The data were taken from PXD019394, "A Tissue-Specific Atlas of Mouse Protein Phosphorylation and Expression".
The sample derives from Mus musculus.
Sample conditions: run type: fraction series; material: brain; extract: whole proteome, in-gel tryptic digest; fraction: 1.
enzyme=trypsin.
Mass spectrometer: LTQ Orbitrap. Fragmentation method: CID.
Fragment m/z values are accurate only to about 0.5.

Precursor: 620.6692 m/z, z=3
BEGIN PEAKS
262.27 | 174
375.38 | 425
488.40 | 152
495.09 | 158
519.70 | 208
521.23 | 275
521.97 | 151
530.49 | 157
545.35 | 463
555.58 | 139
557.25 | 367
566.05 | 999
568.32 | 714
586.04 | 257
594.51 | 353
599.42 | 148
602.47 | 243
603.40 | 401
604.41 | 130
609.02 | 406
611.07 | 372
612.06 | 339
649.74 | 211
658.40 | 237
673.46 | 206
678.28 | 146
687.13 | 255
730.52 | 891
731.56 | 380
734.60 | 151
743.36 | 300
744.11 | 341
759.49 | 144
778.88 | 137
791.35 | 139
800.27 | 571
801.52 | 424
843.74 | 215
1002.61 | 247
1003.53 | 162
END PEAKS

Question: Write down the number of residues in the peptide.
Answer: 17 residues in total.

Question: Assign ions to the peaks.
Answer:
262.27	y2 +SR
375.38	y3 +L
488.40	y4 +I
545.35	y5 +G
673.46	y6 +Q
730.52	y7 +G
801.52	y8 +A
495.09	b8++
530.49	b9++ +A
566.05	b10++ +A
594.51	b11++ +G
658.40	b12++ +Q
687.13	b13++ +G
743.36	b14++ +I
800.27	b15++ +L
843.74	b16++ +S
734.60	b14-H2O++
731.56	y7 iso1

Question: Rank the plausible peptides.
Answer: KPQYEQLTAAGQGILSR
Probability correct: 0.99

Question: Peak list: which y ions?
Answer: y2, y3, y4, y5, y6, y7 and y8.

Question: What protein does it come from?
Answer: Dystonin (Dst, Q91ZU6), residues 4610 to 4626.

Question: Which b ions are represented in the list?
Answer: b8, b9, b10, b11, b12, b13, b14, b15 and b16.

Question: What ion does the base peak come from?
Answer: The peak at m/z 566.05 belongs to b10++, i.e. the first 10 residues (KPQYEQLTAA), charge 2+.